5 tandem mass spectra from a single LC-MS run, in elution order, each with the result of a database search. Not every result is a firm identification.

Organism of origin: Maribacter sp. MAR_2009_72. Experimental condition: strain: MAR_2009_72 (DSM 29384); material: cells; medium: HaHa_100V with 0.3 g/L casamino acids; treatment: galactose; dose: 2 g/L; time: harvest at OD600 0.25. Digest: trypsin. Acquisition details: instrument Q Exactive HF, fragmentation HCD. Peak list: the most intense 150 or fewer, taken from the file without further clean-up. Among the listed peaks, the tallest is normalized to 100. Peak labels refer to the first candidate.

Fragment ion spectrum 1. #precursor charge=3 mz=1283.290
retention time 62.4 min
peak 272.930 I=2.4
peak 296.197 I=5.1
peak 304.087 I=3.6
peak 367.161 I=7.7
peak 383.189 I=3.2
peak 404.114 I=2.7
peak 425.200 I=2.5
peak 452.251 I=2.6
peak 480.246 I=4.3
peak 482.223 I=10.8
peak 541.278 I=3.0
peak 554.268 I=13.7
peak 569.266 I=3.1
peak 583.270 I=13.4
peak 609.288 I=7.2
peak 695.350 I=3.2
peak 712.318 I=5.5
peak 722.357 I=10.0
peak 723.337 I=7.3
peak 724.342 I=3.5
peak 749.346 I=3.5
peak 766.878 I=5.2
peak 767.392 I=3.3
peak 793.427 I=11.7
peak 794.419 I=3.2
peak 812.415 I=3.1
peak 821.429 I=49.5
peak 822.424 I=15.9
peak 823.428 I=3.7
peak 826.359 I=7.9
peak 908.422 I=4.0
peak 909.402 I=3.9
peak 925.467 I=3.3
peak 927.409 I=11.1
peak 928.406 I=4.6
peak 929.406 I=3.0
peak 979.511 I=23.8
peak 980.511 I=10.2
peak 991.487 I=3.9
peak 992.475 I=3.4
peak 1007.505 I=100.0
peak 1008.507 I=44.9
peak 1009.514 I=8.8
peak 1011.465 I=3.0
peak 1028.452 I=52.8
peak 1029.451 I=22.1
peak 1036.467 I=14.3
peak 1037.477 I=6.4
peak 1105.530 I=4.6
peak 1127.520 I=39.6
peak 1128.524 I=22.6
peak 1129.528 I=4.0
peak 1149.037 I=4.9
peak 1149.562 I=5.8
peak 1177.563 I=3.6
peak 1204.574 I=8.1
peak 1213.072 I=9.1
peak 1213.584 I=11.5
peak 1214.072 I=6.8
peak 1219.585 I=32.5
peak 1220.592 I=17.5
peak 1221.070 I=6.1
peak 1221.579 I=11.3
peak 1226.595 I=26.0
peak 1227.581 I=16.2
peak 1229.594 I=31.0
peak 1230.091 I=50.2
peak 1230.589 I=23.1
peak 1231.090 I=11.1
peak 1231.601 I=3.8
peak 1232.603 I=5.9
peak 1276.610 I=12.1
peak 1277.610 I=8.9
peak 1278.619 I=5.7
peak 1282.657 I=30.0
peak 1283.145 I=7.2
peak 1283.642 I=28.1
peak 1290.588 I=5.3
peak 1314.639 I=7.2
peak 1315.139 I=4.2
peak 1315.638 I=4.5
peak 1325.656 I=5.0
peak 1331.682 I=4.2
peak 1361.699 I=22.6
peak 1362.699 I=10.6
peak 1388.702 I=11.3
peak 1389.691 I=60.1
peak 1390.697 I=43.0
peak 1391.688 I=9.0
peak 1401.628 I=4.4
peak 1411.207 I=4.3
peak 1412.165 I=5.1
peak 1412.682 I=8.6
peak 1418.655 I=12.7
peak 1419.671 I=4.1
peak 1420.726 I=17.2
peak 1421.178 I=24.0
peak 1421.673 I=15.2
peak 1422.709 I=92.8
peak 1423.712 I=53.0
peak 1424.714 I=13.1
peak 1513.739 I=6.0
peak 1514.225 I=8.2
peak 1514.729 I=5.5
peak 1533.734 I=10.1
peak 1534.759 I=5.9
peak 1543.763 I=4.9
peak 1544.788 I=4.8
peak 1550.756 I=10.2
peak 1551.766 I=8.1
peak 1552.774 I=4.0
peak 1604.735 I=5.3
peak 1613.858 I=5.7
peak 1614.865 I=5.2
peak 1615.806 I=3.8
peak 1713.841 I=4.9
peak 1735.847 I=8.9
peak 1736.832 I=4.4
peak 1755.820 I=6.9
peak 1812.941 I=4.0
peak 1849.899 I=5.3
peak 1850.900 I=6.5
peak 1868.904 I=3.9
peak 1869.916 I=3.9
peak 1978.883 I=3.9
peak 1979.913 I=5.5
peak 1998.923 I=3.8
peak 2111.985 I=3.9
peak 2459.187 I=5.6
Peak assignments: 425.200 = y3, 482.223 = y4, 583.270 = y5, 712.318 = y6, 826.359 = y7, 927.409 = y8, 1028.452 = y9, 1127.520 = y10, 1226.595 = y11, 1325.656 = y12, 1422.709 = y13, 1550.756 = y14, 1735.847 = y16, 1849.899 = y17, 925.467 = y17²⁺, 1229.594 = y23²⁺, 1314.639 = y25²⁺, 1513.739 = y28²⁺, 554.268 = b5, 722.357 = b7, 821.429 = b8, 1007.505 = b9, 1219.585 = b11, 1276.610 = b12, 1389.691 = b13, 695.350 = b13²⁺, 1543.763 = b15, 1755.820 = b17, 1868.904 = b18, 2111.985 = b20, 1149.037 = b22²⁺, 1213.072 = b23²⁺, 1850.900 = b35²⁺, 909.402 = y8-H2O, 1533.734 = y14-NH3, 766.878 = y14-H2O²⁺, 1221.070 = y23-NH3²⁺, 1412.165 = y27-NH3²⁺, 812.415 = b16-NH3²⁺, 1204.574 = b23-NH3²⁺, 793.427 = a8, 979.511 = a9, 1361.699 = a13, 296.197 = PVV internal, 367.161 = PGPD internal, 383.189 = PN[Deamidated]GL internal, 480.246 = PN[Deamidated]GLP internal, 609.288 = PGPDIE internal, 928.406 = y8 isotope, 929.406 = y8 2nd isotope, 980.511 = a9 isotope, 1008.507 = b9 isotope, 1009.514 = b9 2nd isotope, 1029.451 = y9 isotope, 1128.524 = y10 isotope, 1129.528 = y10 2nd isotope, 1220.592 = b11 isotope, 1221.579 = y23-NH3²⁺ isotope, 1230.091 = y23²⁺ isotope, 1230.589 = y23²⁺ 2nd isotope, 1231.090 = y23²⁺ 3rd isotope, 1277.610 = b12 isotope, 1278.619 = b12 2nd isotope, 1315.139 = y25²⁺ isotope, 1315.638 = y25²⁺ 2nd isotope, 1362.699 = a13 isotope, 1390.697 = b13 isotope, 1423.712 = y13 isotope, 1424.714 = y13 2nd isotope, 1551.766 = y14 isotope, 1552.774 = y14 2nd isotope, 1869.916 = b18 isotope
Match: GRPNEPAVWPN[Deamidated]GLPGPDIENGQQPVVVTTNETGYDK via the M+1 peak
Probability correct: 90%
Calculated mass: 3845.8497 Da
Precursor neutral mass: 3846.848 Da (M+1 peak)
Order taken from the database: G1-E5, P6-A7, P10-N11, P14-G15, P16-D17, G21-Q22, Y34-D35

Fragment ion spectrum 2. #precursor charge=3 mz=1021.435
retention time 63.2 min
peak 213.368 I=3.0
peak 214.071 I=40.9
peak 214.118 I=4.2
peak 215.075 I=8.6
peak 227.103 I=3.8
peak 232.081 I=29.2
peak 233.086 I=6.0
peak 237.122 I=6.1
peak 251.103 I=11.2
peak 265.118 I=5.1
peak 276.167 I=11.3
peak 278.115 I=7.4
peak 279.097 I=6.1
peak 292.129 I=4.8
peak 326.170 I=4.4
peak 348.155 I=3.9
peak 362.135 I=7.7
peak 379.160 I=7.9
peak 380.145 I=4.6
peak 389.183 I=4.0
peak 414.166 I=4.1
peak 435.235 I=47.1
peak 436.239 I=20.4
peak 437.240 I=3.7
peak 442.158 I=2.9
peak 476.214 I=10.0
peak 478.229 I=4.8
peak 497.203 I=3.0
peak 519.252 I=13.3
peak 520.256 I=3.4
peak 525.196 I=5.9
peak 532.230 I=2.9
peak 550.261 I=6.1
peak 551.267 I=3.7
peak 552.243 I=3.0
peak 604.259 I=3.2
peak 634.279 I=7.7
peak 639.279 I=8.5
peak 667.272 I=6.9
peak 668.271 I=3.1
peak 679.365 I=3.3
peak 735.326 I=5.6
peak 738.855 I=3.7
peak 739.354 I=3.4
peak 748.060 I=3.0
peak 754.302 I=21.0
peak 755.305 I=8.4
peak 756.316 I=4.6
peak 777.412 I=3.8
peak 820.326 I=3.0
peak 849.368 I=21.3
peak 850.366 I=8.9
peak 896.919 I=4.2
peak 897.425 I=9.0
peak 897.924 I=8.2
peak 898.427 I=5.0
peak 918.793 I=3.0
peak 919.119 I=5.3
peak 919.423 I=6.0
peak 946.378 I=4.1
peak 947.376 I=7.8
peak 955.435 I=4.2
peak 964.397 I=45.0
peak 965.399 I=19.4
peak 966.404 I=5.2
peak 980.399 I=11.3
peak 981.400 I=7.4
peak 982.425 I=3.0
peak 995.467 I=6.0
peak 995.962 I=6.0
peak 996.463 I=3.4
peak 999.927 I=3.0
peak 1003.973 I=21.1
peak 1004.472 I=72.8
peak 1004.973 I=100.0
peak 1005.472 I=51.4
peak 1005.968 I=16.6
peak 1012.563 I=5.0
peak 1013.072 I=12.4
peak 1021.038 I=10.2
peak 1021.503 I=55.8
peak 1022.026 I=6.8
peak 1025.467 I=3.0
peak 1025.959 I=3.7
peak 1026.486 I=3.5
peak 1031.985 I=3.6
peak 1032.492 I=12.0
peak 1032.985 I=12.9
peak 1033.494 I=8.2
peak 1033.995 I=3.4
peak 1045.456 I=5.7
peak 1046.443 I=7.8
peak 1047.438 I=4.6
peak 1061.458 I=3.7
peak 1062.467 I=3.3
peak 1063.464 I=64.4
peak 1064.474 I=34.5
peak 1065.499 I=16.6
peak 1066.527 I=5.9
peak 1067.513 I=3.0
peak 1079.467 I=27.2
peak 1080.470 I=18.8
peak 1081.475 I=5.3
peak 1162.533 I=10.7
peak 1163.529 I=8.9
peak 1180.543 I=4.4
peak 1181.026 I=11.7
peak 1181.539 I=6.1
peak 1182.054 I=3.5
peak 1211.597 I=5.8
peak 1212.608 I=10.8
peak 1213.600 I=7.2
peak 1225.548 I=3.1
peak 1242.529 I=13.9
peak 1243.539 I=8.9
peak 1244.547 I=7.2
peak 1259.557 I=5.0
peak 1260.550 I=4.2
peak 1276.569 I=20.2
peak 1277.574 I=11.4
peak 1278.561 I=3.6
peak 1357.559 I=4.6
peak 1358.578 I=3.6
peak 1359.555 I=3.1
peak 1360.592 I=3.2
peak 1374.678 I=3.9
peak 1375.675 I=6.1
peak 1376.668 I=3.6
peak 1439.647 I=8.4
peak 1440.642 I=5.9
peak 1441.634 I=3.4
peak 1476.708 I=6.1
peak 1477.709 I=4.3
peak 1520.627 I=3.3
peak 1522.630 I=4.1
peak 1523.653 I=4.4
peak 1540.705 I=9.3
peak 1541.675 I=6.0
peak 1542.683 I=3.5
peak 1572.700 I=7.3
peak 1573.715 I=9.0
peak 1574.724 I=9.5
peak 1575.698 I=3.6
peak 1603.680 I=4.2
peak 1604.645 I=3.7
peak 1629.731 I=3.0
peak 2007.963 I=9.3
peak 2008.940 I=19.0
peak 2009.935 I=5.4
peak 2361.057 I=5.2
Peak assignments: 276.167 = y2, 519.252 = y4, 634.279 = y5, 735.326 = y6, 849.368 = y7, 964.397 = y8, 1063.464 = y9, 1162.533 = y10, 1276.569 = y11, 1439.647 = y12, 348.155 = b3, 476.214 = b4, 639.279 = b5, 754.302 = b6, 980.399 = b8, 1079.467 = b9, 1242.529 = b10, 1357.559 = b11, 1520.627 = b12, 946.378 = y8-H2O, 947.376 = y8-NH3, 1045.456 = y9-H2O, 1046.443 = y9-NH3, 1259.557 = y11-NH3, 1523.653 = y13-NH3, 982.425 = y16-H2O²⁺, 1061.458 = b9-H2O, 1604.645 = b13-NH3, 326.170 = PEV internal, 362.135 = DYT-H2O internal, 379.160 = TYN internal, 380.145 = DYT internal, 389.183 = PYQ internal, 442.158 = YDY internal, 478.229 = TYNV internal, 552.243 = PYQY internal, 604.259 = PEVYD internal, 667.272 = PYQYD internal, 520.256 = y4 isotope, 668.271 = PYQYD internal isotope, 755.305 = b6 isotope, 850.366 = y7 isotope, 965.399 = y8 isotope, 966.404 = y8 2nd isotope, 981.400 = b8 isotope, 1047.438 = y9-NH3 isotope, 1062.467 = b9-H2O isotope, 1064.474 = y9 isotope, 1080.470 = b9 isotope, 1081.475 = b9 2nd isotope, 1163.529 = y10 isotope, 1243.539 = b10 isotope, 1244.547 = b10 2nd isotope, 1260.550 = y11-NH3 isotope, 1277.574 = y11 isotope, 1440.642 = y12 isotope, 1441.634 = y12 2nd isotope
Match: SPYQYDPEVYDYTYNVVDNTDNETR via the M+2 peak
Probability correct: 98%
Calculated mass: 3059.2945 Da
Precursor neutral mass: 3061.283 Da (M+2 peak)
Order taken from the database: S1-Y3, P7-E8, N22-E23, T24-R25

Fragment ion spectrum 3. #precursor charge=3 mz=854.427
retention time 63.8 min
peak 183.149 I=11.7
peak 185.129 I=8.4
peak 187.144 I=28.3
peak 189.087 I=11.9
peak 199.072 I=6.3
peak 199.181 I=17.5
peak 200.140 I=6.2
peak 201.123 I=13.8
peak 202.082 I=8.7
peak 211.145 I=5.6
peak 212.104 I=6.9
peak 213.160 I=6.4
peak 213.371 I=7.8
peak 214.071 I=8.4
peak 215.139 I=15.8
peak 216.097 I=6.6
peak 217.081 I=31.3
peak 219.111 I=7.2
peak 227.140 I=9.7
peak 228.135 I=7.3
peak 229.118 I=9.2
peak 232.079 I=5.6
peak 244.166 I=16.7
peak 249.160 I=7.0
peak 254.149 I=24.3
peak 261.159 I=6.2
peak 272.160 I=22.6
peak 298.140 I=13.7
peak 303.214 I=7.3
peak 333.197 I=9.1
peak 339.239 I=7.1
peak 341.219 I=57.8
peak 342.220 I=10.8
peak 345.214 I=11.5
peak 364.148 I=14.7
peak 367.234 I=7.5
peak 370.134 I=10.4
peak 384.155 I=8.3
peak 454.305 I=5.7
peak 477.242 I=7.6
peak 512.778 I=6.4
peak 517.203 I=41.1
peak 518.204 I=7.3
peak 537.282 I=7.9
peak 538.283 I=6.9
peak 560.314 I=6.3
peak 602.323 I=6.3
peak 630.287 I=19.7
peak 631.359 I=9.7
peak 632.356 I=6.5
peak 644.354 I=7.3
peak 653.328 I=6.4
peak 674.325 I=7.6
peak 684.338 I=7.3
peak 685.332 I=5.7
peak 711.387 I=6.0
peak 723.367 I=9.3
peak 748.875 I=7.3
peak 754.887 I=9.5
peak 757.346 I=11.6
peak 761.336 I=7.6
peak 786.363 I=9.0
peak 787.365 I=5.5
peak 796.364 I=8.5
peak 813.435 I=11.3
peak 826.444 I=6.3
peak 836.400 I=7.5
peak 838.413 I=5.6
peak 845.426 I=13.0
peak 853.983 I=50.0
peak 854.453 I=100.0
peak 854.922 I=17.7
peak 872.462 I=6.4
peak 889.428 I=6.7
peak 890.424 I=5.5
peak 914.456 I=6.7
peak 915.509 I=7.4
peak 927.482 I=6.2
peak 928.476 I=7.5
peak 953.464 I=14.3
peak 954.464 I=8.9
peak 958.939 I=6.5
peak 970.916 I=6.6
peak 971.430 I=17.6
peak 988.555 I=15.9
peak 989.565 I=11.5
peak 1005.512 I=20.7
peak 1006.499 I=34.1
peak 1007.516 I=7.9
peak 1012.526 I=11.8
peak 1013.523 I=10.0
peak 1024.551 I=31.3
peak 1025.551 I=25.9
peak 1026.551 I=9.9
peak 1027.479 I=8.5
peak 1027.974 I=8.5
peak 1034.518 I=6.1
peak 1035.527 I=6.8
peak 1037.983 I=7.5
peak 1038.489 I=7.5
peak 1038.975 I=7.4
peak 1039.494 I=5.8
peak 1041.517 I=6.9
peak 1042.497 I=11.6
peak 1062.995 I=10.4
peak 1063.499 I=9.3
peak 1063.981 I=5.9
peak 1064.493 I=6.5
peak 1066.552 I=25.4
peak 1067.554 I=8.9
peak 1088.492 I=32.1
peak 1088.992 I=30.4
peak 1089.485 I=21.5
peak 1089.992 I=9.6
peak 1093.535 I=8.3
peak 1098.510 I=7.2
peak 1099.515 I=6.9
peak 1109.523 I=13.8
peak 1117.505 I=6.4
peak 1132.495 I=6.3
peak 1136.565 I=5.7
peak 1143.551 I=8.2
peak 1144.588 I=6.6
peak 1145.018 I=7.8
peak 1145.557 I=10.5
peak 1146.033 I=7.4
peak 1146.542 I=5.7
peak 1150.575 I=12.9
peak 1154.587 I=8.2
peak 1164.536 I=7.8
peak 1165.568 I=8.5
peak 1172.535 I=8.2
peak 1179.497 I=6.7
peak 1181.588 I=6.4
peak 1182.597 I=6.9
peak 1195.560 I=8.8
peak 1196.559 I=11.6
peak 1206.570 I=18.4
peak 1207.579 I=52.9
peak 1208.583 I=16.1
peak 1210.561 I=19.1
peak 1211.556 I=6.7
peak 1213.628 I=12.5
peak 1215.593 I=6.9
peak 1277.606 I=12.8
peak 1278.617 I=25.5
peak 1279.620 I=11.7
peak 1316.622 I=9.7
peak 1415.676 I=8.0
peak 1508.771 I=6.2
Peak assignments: -
Match: unknown
Precursor neutral mass: 2560.259 Da

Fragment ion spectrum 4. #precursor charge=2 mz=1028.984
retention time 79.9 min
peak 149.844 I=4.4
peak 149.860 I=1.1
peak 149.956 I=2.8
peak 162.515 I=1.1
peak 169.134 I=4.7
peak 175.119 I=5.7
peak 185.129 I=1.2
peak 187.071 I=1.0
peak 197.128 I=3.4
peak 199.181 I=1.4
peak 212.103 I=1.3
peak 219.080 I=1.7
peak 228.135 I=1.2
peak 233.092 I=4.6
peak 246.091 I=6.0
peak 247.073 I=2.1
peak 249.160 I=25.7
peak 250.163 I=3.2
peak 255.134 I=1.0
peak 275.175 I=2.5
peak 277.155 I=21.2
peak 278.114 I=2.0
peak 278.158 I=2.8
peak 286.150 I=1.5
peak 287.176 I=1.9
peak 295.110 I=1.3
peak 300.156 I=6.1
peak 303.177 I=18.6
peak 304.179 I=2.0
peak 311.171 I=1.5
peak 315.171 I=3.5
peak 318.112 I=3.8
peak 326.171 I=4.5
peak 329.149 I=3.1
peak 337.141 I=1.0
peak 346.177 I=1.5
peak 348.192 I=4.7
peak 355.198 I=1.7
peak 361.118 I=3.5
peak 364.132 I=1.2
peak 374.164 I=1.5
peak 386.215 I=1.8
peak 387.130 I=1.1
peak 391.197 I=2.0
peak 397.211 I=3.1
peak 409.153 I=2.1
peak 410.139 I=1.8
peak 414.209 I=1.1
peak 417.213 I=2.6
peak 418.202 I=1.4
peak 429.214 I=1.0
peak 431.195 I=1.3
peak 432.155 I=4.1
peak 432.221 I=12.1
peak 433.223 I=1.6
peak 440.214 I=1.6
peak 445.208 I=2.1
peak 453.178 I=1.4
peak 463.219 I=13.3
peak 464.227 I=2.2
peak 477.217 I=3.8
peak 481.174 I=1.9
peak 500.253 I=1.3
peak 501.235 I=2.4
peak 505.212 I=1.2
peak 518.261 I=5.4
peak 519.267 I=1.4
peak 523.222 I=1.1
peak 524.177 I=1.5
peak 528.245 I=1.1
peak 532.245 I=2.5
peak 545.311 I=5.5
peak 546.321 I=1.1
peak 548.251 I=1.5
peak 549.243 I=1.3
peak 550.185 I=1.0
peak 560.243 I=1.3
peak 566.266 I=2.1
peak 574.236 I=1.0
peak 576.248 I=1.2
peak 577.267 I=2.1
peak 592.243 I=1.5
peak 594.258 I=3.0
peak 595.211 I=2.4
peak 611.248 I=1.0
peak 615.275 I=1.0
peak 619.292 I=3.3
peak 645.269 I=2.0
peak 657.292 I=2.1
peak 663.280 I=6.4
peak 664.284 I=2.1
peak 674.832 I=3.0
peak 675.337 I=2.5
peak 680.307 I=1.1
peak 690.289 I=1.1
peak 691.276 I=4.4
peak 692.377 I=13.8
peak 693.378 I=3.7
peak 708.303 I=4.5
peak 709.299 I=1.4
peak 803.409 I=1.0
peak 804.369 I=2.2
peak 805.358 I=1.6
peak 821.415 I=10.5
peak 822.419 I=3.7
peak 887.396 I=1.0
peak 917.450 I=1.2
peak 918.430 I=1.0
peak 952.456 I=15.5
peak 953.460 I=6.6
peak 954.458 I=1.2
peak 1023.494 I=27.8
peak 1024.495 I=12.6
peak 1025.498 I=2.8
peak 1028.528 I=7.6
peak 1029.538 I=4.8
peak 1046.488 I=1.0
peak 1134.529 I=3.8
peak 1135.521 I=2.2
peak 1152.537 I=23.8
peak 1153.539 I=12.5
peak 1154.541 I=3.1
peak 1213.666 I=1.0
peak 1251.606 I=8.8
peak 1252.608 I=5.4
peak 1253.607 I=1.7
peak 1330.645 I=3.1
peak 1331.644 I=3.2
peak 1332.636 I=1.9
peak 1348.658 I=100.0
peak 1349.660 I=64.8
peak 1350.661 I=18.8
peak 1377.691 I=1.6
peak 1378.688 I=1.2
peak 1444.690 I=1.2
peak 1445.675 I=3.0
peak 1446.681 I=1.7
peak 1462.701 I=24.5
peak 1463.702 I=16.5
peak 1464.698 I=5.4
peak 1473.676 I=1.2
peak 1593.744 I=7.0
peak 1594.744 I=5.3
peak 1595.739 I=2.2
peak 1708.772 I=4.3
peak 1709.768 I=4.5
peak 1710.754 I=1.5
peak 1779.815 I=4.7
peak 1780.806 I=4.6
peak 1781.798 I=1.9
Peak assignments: 175.119 = y1, 303.177 = y2, 432.221 = y3, 545.311 = y4, 692.377 = y5, 821.415 = y6, 952.456 = y7, 1023.494 = y8, 1152.537 = y9, 1251.606 = y10, 1348.658 = y11, 674.832 = y11²⁺, 1462.701 = y12, 1593.744 = y13, 1708.772 = y14, 1779.815 = y15, 277.155 = b2, 348.192 = b3, 463.219 = b4, 594.258 = b5, 708.303 = b6, 805.358 = b7, 286.150 = y2-NH3, 414.209 = y3-H2O, 803.409 = y6-H2O, 1134.529 = y9-H2O, 1330.645 = y11-H2O, 1444.690 = y12-H2O, 1445.675 = y12-NH3, 445.208 = b4-H2O, 576.248 = b5-H2O, 690.289 = b6-H2O, 691.276 = b6-NH3, 887.396 = b8-NH3, 249.160 = a2, 566.266 = a5, 680.307 = a6, 169.134 = PV-CO internal, 185.129 = LA internal, 187.071 = AD internal, 197.128 = PV internal, 212.103 = NP internal, 219.080 = DM-CO internal, 246.091 = MN internal, 247.073 = DM internal, 300.156 = LAD internal, 311.171 = NPV internal, 318.112 = ADM internal, 326.171 = PVE internal, 361.118 = DMN internal, 397.211 = PVEA internal, 431.195 = LADM internal, 432.155 = ADMN internal, 440.214 = NPVE internal, 518.261 = FIEQ internal, 657.292 = PVEAME internal, 250.163 = a2 isotope, 278.158 = b2 isotope, 304.179 = y2 isotope, 433.223 = y3 isotope, 464.227 = b4 isotope, 519.267 = FIEQ internal isotope, 675.337 = y11²⁺ isotope, 693.378 = y5 isotope, 822.419 = y6 isotope, 953.460 = y7 isotope, 954.458 = y7 2nd isotope, 1024.495 = y8 isotope, 1025.498 = y8 2nd isotope, 1153.539 = y9 isotope, 1154.541 = y9 2nd isotope, 1252.608 = y10 isotope, 1253.607 = y10 2nd isotope, 1331.644 = y11-H2O isotope, 1349.660 = y11 isotope, 1350.661 = y11 2nd isotope, 1446.681 = y12-NH3 isotope, 1463.702 = y12 isotope, 1464.698 = y12 2nd isotope, 1594.744 = y13 isotope, 1595.739 = y13 2nd isotope, 1709.768 = y14 isotope, 1780.806 = y15 isotope, 1781.798 = y15 2nd isotope
Match: YLADMNPVEAMEFIEQR via the M+1 peak
Probability correct: 99%
Calculated mass: 2054.9441 Da
Precursor neutral mass: 2055.953 Da (M+1 peak)
Order taken from the database: Y1-L2

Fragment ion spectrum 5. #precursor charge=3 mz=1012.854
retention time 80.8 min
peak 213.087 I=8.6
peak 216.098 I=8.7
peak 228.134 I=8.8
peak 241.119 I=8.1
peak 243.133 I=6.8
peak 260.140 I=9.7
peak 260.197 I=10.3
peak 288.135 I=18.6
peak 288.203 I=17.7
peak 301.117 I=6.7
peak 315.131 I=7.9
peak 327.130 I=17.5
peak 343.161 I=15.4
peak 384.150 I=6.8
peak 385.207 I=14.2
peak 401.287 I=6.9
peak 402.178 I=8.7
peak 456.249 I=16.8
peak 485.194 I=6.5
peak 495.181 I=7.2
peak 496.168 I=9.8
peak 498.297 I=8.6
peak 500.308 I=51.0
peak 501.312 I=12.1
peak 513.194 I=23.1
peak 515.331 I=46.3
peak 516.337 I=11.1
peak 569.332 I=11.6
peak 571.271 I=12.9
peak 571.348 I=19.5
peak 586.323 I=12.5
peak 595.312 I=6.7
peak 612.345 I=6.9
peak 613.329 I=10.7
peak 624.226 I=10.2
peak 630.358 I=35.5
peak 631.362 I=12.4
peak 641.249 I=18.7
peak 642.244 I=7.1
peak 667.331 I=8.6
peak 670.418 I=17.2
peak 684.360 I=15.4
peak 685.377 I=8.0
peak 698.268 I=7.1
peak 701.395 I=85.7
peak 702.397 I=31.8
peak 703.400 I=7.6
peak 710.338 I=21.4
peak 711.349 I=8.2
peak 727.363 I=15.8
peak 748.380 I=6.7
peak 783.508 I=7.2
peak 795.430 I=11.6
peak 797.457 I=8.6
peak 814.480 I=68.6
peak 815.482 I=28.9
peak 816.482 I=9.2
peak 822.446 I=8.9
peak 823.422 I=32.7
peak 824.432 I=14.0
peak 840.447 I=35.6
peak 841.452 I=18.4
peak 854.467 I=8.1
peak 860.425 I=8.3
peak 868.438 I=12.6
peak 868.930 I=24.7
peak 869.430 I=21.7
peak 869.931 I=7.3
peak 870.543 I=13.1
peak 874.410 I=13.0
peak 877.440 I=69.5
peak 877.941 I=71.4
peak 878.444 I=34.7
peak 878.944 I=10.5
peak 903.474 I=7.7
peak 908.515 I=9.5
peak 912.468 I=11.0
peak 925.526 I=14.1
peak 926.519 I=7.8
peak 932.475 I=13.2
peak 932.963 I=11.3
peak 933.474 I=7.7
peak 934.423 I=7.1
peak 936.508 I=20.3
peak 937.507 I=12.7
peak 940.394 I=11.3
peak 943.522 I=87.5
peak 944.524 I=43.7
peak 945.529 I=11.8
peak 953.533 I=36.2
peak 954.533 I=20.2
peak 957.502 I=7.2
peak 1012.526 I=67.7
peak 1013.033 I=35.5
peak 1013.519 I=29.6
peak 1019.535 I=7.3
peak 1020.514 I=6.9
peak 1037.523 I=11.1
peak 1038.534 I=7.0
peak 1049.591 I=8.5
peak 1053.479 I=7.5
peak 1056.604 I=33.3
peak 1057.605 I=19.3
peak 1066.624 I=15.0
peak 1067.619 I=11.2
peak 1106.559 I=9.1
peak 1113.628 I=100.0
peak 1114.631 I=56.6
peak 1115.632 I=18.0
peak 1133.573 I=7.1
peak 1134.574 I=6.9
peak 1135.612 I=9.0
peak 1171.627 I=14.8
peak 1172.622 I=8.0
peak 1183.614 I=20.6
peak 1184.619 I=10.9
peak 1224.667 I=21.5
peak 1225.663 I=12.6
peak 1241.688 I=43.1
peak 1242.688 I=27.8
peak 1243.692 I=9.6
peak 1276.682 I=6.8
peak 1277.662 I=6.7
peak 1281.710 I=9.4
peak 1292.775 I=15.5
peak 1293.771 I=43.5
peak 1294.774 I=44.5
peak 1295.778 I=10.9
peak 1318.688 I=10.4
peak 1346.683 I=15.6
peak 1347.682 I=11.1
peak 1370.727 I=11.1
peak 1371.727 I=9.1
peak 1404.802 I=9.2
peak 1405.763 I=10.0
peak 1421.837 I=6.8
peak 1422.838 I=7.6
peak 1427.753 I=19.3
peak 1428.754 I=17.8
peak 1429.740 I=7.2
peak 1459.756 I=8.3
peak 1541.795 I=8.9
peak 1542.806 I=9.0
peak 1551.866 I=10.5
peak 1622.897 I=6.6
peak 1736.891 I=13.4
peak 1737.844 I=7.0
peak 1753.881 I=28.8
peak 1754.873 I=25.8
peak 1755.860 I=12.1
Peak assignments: 288.203 = y2, 401.287 = y3, 515.331 = y4, 630.358 = y5, 701.395 = y6, 814.480 = y7, 943.522 = y8, 1056.604 = y9, 1113.628 = y10, 1241.688 = y11, 1370.727 = y12, 1427.753 = y13, 1541.795 = y14, 1753.881 = y16, 877.440 = y16²⁺, 385.207 = b4, 498.297 = b5, 727.363 = b7, 840.447 = b8, 953.533 = b9, 1066.624 = b10, 1281.710 = b12, 612.345 = y5-H2O, 797.457 = y7-NH3, 1224.667 = y11-NH3, 868.438 = y16-H2O²⁺, 868.930 = y16-NH3²⁺, 932.963 = y17-NH3²⁺, 595.312 = b6-H2O, 710.338 = b7-NH3, 823.422 = b8-NH3, 936.508 = b9-NH3, 1049.591 = b10-NH3, 213.087 = PD internal, 216.098 = SQ internal, 228.134 = NL internal, 243.133 = LE internal, 301.117 = NGE internal, 315.131 = GEQ internal, 327.130 = PDN internal, 343.161 = IDN internal, 384.150 = PDNG internal, 456.249 = IDNL internal, 513.194 = PDNGE internal, 641.249 = PDNGEQ internal, 516.337 = y4 isotope, 631.362 = y5 isotope, 702.397 = y6 isotope, 703.400 = y6 2nd isotope, 815.482 = y7 isotope, 816.482 = y7 2nd isotope, 824.432 = b8-NH3 isotope, 841.452 = b8 isotope, 869.430 = y16-NH3²⁺ isotope, 869.931 = y16-NH3²⁺ 2nd isotope, 877.941 = y16²⁺ isotope, 878.444 = y16²⁺ 2nd isotope, 878.944 = y16²⁺ 3rd isotope, 937.507 = b9-NH3 isotope, 944.524 = y8 isotope, 945.529 = y8 2nd isotope, 954.533 = b9 isotope, 1057.605 = y9 isotope, 1067.619 = b10 isotope, 1114.631 = y10 isotope, 1115.632 = y10 2nd isotope, 1225.663 = y11-NH3 isotope, 1242.688 = y11 isotope, 1243.692 = y11 2nd isotope, 1371.727 = y12 isotope, 1428.754 = y13 isotope, 1542.806 = y14 isotope, 1754.873 = y16 isotope
Match: LGVDIDNLIISQPDNGEQGLEIADNLIR via the M+2 peak
Probability correct: 75%
Runners-up: LGVDIDNLIISQ[Deamidated]PDNGEQGLEIADNLIR via the M+1 peak - 15%
Either deamidation, or the instrument picked a heavier isotope.
Precursor neutral mass: 3035.540 Da (M+2 peak)